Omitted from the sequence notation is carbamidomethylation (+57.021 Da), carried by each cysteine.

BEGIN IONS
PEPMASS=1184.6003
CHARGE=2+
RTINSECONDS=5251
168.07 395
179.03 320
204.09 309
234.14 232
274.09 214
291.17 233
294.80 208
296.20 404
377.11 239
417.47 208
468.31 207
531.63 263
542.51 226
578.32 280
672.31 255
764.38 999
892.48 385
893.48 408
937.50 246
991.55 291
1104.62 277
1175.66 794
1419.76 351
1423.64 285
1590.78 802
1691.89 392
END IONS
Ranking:
1) LTVAEYTGDAGDALVKGESSLGSK	90%
Formula: C101H166N26O39
Matched intensity: 55%
Backbone bonds with an ion: 9 of 23
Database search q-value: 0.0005
Protein: Fibrinogen alpha chain isoform X1 (fga, A0A1S3SBW9)
Location: 620-643
Species: Salmo salar
Measured neutral mass: 2367.186 Da
Order not fixed by the main ion series: L1-T7, G8-D12, G17-E18, S19-L21, S23-K24
Explained peaks:
234.14 y2
291.17 y3
296.20 b3-H2O
578.32 y6
764.38 y8
892.48 y9
893.48 y9 iso1
991.55 y10
1104.62 y11
1175.66 y12
1590.78 y17

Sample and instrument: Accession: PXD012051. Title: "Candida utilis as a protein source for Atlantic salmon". Organism(s): Salmo salar. The sample: material: blood plasma. The peptides result from digestion with trypsin. Instrument of acquisition: Q Exactive.